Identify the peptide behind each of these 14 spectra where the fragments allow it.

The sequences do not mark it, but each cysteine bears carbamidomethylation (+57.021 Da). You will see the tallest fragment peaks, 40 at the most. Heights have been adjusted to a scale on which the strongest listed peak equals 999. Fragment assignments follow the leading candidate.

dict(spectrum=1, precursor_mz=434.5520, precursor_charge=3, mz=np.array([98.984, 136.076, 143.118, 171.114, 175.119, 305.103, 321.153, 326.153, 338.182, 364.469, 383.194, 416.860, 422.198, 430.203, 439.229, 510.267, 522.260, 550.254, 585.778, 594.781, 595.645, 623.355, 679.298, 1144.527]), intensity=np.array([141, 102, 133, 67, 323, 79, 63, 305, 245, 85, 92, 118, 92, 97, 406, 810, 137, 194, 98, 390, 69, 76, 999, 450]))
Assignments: 175.119 [y1 +R]; 338.182 [y2 +Y]; 439.229 [y3 +T]; 510.267 [y4 +A]; 623.355 [y5 +I]; 594.781 [y10^2+]; 171.114 [b2 +LG]; 550.254 [b5 +LD[Cation:Ca]I]; 679.298 [b6 +E]; 321.153 [y2-NH3]; 422.198 [y3-NH3]; 585.778 [y10-H2O^2+]; 143.118 [a2]; 522.260 [a5]; 136.076 [Imm-Y]
Potential peptides: {"LGLDIEIATYR plus a calcium ion in place of two protons (+37.947 Da), site not determined": 0.90}
Neutral mass: 1300.634 Da

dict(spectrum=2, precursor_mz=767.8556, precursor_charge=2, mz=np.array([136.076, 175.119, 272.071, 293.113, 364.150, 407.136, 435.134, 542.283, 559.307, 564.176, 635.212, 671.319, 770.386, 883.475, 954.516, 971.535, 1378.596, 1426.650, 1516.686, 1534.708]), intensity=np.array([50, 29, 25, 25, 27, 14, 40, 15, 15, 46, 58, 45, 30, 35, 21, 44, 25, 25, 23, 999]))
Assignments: 175.119 [y1 +R]; 559.307 [y4 +NNR]; 971.535 [y8]; 272.071 [b2 +CQ[Ammonia-loss]]; 435.134 [b3 +Y]; 564.176 [b4 +E]; 635.212 [b5 +A]; 542.283 [y4-NH3]; 671.319 [y5-NH3]; 770.386 [y6-NH3]; 883.475 [y7-NH3]; 954.516 [y8-NH3]; 407.136 [a3]; 1534.708 [parent]; 364.150 [int YEA]; 136.076 [Imm-Y]
Potential peptides: {"CQ[Ammonia-loss]YEALVENNRR": 0.75}
Neutral mass: 1533.697 Da

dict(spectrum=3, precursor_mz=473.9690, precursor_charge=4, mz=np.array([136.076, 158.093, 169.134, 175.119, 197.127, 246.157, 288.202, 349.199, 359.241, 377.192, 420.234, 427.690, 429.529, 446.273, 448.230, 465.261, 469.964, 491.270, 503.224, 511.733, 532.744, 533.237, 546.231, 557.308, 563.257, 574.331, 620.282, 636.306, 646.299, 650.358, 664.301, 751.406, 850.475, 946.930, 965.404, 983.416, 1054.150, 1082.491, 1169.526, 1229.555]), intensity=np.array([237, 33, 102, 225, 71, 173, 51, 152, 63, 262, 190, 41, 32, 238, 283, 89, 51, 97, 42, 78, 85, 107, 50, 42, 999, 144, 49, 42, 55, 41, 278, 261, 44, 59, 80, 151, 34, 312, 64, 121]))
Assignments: 175.119 [y1 +R]; 288.202 [y2 +L]; 359.241 [y3 +A]; 446.273 [y4 +S]; 574.331 [y5 +Q]; 983.416 [y8 +E[Cation:Ca]NQ]; 1082.491 [y9 +V]; 1229.555 [y10 +F]; 377.192 [b3 +RGY]; 448.230 [b4 +A]; 563.257 [b5 +D]; 664.301 [b6 +T]; 158.093 [y1-NH3]; 557.308 [y5-NH3]; 965.404 [y8-H2O]; 532.744 [y9-H2O^2+]; 533.237 [y9-NH3^2+]; 546.231 [b5-NH3]; 646.299 [b6-H2O]; 349.199 [a3]; 420.234 [a4]; 636.306 [a6]; 946.930 [parent^2+]; 136.076 [Imm-Y]
Potential peptides: {"RGYADTFVENQQSALR with a calcium ion in place of two protons (+37.947 Da); the site is not settled": 0.90}
Neutral mass: 1891.847 Da

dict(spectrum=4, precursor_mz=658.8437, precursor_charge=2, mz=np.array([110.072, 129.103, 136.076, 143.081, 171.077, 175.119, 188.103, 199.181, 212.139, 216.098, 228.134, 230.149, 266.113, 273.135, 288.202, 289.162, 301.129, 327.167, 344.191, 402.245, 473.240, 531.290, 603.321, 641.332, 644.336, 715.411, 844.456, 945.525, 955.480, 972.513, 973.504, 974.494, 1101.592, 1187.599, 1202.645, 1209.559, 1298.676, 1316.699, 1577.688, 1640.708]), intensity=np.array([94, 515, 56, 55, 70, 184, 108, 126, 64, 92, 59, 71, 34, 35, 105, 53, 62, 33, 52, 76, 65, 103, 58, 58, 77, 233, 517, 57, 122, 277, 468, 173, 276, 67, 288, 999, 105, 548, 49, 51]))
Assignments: 175.119 [y1 +R]; 289.162 [y2 +N]; 402.245 [y3 +I]; 531.290 [y4 +E]; 715.411 [y6 +IA]; 844.456 [y7 +E]; 973.504 [y8 +Q[Deamidated]]; 1101.592 [y9 +K]; 1202.645 [y10 +T]; 216.098 [b2 +NT]; 344.191 [b3 +K]; 473.240 [b4 +Q[Deamidated]]; 955.480 [y8-H2O]; 327.167 [b3-NH3]; 188.103 [a2]; 212.139 [int TK-H2O]; 228.134 [int IN]; 230.149 [int TK]
Potential peptides: {"NTKQ[Deamidated]EIAEINR": 0.98}
PTMs: deamidation on Q4
Chemical formula: C54H93N17O21
Bond coverage: 9 of 10
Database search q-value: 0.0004
Neutral mass: 1315.673 Da

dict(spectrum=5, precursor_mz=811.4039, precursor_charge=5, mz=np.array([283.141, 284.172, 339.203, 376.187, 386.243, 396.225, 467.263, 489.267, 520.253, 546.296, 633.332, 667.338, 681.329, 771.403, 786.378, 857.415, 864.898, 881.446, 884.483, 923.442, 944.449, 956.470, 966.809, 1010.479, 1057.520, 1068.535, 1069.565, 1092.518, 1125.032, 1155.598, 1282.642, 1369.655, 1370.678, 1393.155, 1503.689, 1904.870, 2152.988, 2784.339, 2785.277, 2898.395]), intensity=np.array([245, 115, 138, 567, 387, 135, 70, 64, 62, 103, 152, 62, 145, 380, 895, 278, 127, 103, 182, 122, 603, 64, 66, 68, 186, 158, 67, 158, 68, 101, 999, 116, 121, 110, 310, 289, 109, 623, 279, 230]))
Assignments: 284.172 [y2 +HK]; 786.378 [y6]; 857.415 [y7 +A]; 944.449 [y8 +S]; 1057.520 [y9 +I]; 1282.642 [y11 +PQ]; 1369.655 [y12 +S]; 1904.870 [y17]; 2152.988 [y19 +TF]; 2785.277 [y25]; 1393.155 [y25^2+]; 2898.395 [y26 +L]; 966.809 [y26^3+]; 376.187 [b3 +FDL]; 489.267 [b4 +L]; 546.296 [b5 +G]; 771.403 [b7 +PQ]; 884.483 [b8 +I]; 1155.598 [b11 +AAE]; 1125.032 [y20-NH3^2+]; 283.141 [int GPQ]; 339.203 [int PQI]; 396.225 [int LGPQ]; 520.253 [int PN[Deamidated]GHL]; 633.332 [int PN[Deamidated]GHLI]
Potential peptides: {"FDLLGPQIAAELPN[Deamidated]GHLITFPDEGHSPQISAPEEFHK": 0.85, "FDLLGPQIAAELPNGHLITFPDEGHSPQISAPEEFHK picked at isotope +1": 0.05}
A deamidated peptide is hard to tell from a heavier isotope of the unmodified one.
PTMs: deamidation on N14
Chemical formula: C185H274N46O57
Bond coverage: 16 of 36
Source protein: AB hydrolase-1 domain-containing protein (BJF96_g7481, A0A2J8DPK6)
Species: Verticillium dahliae
Neutral mass: 4051.983 Da

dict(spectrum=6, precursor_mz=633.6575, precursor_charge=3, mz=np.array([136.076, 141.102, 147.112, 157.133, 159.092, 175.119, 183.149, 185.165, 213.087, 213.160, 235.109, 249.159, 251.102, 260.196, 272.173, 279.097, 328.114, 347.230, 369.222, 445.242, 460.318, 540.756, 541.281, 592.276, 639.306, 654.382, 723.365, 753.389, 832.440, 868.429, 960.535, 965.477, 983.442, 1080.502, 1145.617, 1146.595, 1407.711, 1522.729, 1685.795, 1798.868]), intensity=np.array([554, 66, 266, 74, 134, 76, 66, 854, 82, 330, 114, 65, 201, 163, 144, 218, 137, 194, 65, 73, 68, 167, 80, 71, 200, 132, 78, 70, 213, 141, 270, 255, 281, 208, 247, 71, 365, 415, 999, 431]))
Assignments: 147.112 [y1 +K]; 260.196 [y2 +I]; 347.230 [y3 +S]; 460.318 [y4 +L]; 832.440 [y7 +ENE]; 960.535 [y8 +K]; 1145.617 [y10 +GQ]; 1407.711 [y12 +FD]; 1522.729 [y13 +D]; 1685.795 [y14 +Y]; 1798.868 [y15 +L]; 213.160 [b2 +VL]; 185.165 [a2]; 251.102 [int YD-CO]; 279.097 [int YD]; 136.076 [Imm-Y]
Potential peptides: {"VLYDFDGQKENELSIK picked at isotope +1": 0.99}
PTMs: none
Chemical formula: C85H132N20O29
Bond coverage: 11 of 15
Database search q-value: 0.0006
Source protein: Class E vacuolar protein-sorting machinery protein HSE1 (BJF96_g872, A0A2J8DQN8)
Species: Verticillium dahliae
Neutral mass: 1897.951 Da (M+1 peak)

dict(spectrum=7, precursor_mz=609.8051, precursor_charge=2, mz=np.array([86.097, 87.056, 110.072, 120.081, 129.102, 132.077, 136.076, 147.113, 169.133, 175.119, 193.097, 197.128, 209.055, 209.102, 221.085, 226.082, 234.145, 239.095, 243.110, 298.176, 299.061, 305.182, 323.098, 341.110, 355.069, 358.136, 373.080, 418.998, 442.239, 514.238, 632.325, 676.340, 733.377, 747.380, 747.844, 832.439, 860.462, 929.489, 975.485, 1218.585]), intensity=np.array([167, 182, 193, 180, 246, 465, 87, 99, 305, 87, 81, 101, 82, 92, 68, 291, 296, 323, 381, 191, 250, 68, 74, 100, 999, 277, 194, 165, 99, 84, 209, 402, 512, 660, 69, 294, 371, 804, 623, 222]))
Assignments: 147.113 [y1 +K]; 234.145 [y2 +S]; 305.182 [y3 +A]; 442.239 [y4 +H]; 676.340 [y6 +SF]; 747.380 [y7 +A]; 860.462 [y8 +L]; 975.485 [y9 +D]; 243.110 [b2 +NQ]; 358.136 [b3 +D]; 129.102 [y1-H2O]; 226.082 [b2-NH3]; 341.110 [b3-NH3]; 87.056 [a1]; 209.102 [int HA]; 86.097 [Imm-L/I]; 110.072 [Imm-H]; 120.081 [Imm-F]
Potential peptides: {"NQDLASFHASK picked at isotope +1": 0.90}
PTMs: none
Chemical formula: C52H80N16O18
Bond coverage: 8 of 10
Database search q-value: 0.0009
Neutral mass: 1217.596 Da (M+1 peak)

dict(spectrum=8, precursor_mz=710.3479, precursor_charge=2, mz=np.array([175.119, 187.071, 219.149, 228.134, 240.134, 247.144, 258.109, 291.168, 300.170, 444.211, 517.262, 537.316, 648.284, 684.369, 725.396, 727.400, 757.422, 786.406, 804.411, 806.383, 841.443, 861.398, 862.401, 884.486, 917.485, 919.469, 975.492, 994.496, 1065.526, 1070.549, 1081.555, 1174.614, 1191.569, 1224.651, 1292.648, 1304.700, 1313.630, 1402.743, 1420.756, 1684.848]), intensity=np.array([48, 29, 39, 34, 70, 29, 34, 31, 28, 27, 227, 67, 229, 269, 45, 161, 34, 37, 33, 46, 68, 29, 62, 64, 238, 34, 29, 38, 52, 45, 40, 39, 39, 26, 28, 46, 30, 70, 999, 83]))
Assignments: 648.284 [y6]; 861.398 [y8 +NV]; 228.134 [b2 +IN]; 444.211 [b4 +TD]; 862.401 [y8 M+1]
Potential peptides: {"INTDINVPDDSSK picked at isotope +2": 0.65, "EGYGESLPPSEVR": 0.10}
More than one peptide fits the precursor and some of the fragments.
Neutral mass: 1418.681 Da (M+2 peak)

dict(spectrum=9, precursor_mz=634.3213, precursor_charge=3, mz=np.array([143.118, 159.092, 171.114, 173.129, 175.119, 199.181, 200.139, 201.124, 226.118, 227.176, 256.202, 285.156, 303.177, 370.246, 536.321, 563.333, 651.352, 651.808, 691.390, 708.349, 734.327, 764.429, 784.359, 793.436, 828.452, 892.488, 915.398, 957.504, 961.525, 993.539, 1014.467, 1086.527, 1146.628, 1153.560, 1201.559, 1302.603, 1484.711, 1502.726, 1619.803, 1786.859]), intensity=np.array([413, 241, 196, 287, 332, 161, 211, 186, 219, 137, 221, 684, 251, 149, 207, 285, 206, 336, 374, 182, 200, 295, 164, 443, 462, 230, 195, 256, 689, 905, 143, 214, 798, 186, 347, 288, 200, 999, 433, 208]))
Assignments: 175.119 [y1 +R]; 303.177 [y2 +Q]; 563.333 [y4 +FL]; 691.390 [y5 +Q]; 828.452 [y6 +H]; 957.504 [y7 +E]; 1086.527 [y8 +E]; 1201.559 [y9 +D]; 1302.603 [y10 +T]; 651.808 [y10^2+]; 708.349 [y11^2+ +L]; 1502.726 [y12 +S]; 1786.859 [y15 +GNI]; 171.114 [b2 +LG]; 285.156 [b3 +N]; 1484.711 [b13]; 734.327 [b13-NH3^2+]; 143.118 [a2]; 173.129 [int IS-CO]; 201.124 [int IS]
Potential peptides: {"LGNISLTDEEHQFLQR picked at isotope +1": 0.99}
PTMs: none
Chemical formula: C82H130N24O28
Bond coverage: 15 of 15
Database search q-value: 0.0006
Source protein: Nicotinate phosphoribosyltransferase (BJF96_g704, A0A2J8E2Z5)
Species: Verticillium dahliae
Neutral mass: 1899.942 Da (M+1 peak)

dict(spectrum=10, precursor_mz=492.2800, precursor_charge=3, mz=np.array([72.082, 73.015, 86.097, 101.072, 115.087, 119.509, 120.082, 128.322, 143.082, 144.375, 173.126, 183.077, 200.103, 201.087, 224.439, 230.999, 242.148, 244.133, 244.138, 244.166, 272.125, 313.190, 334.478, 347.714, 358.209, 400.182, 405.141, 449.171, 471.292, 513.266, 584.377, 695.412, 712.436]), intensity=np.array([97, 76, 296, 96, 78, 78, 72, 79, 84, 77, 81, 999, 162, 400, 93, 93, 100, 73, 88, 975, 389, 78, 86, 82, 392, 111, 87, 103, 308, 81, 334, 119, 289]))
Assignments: no ion series assigned
Potential peptides: unidentified
Neutral mass: 1473.818 Da

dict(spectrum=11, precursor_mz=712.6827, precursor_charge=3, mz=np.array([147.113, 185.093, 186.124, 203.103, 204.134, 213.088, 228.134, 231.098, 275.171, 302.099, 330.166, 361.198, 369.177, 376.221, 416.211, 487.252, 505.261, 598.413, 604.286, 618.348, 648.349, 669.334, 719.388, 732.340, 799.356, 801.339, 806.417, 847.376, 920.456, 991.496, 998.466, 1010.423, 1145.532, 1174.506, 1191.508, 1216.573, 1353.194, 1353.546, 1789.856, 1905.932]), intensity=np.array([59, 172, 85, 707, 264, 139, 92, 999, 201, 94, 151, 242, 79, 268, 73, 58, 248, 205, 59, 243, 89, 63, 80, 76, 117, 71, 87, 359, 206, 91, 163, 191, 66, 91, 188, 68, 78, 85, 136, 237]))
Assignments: no ion series assigned
Potential peptides: not identified
Neutral mass: 2135.026 Da

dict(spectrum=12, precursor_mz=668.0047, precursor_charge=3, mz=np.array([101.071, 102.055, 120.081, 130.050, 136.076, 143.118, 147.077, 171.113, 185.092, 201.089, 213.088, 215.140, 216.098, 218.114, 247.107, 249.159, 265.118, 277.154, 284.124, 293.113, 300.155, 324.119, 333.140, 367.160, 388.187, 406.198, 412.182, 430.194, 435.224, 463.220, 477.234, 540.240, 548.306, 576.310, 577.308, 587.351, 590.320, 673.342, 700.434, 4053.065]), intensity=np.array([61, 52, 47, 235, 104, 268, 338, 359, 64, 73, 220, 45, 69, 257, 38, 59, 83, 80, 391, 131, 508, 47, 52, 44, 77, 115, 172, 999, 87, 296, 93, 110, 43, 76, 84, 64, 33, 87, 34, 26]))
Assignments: 587.351 [y5]; 700.434 [y6 +I]; 120.081 [b2-NH3^2+]; 102.055 [Imm-E]
Potential peptides: {"RVEVIEDDESEIIEAVR picked at isotope +1": 0.60}
Neutral mass: 2000.992 Da (M+1 peak)

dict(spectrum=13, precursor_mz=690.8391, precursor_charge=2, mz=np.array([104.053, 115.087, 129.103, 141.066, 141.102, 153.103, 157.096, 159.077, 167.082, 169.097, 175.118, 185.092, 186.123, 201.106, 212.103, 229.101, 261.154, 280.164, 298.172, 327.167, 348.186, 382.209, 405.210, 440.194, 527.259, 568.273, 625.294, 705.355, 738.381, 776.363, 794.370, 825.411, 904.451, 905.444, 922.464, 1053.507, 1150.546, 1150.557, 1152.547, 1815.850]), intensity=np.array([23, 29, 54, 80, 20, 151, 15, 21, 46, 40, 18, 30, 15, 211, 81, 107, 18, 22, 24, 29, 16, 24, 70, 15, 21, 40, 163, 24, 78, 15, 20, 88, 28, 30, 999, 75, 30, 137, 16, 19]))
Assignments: 261.154 [y2 +NK]; 348.186 [y3 +S]; 405.210 [y4 +G]; 568.273 [y5 +Y]; 625.294 [y6 +G]; 738.381 [y7 +I]; 825.411 [y8 +S]; 922.464 [y9 +P]; 1053.507 [y10 +M]; 527.259 [y10^2+]; 1150.557 [y11 +P]; 159.077 [b2 +GT]; 327.167 [b4 +AP]; 129.103 [y1-H2O]; 904.451 [y9-H2O]; 905.444 [y9-NH3]; 141.066 [b2-H2O]; 212.103 [b3-H2O]; 440.194 [b5-H2O]; 141.102 [int AP-CO]; 157.096 [int PS-CO]; 167.082 [int PS-H2O]; 169.097 [int AP]; 185.092 [int PS]; 201.106 [int PM-CO]; 229.101 [int PM]; 104.053 [Imm-M]
Potential peptides: {"GTAPMPSIGYGSNK picked at isotope +1": 0.99}
PTMs: none
Chemical formula: C59H94N16O20S
Bond coverage: 11 of 13
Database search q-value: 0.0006
Neutral mass: 1379.664 Da (M+1 peak)

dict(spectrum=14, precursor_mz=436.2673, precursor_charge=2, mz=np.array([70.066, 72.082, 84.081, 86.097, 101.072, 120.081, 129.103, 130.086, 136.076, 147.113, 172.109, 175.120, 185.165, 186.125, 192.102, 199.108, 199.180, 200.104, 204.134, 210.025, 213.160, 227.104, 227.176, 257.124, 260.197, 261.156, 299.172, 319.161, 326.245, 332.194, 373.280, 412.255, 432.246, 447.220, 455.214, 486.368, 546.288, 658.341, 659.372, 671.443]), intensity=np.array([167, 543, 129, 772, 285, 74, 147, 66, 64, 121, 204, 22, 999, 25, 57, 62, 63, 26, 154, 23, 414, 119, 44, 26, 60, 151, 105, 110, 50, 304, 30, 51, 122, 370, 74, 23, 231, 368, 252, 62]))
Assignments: 147.113 [y1 +K]; 204.134 [y2 +G]; 261.156 [y3 +G]; 332.194 [y4 +A]; 447.220 [y5 +N[Deamidated]]; 546.288 [y6 +V]; 659.372 [y7 +L]; 213.160 [b2 +VL]; 326.245 [b3 +L]; 129.103 [y1-H2O]; 130.086 [y1-NH3]; 186.125 [y2-H2O]; 185.165 [a2]; 199.180 [int LL-CO]; 227.176 [int LL]; 72.082 [Imm-V]; 84.081 [Imm-K-NH3]; 86.097 [Imm-L/I]
Potential peptides: {"VLLVN[Deamidated]AGGK": 0.99}
PTMs: deamidation on N5
Chemical formula: C39H70N10O12
Bond coverage: 7 of 8
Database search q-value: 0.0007
Neutral mass: 870.520 Da

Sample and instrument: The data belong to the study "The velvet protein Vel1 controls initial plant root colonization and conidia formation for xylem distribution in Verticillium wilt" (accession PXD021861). The material is from Verticillium dahliae JR2. The peptides come from proteins digested with trypsin. These spectra were measured on Q Exactive HF. Fragment peaks have been charge-reduced to 1+ wherever their charge could be determined.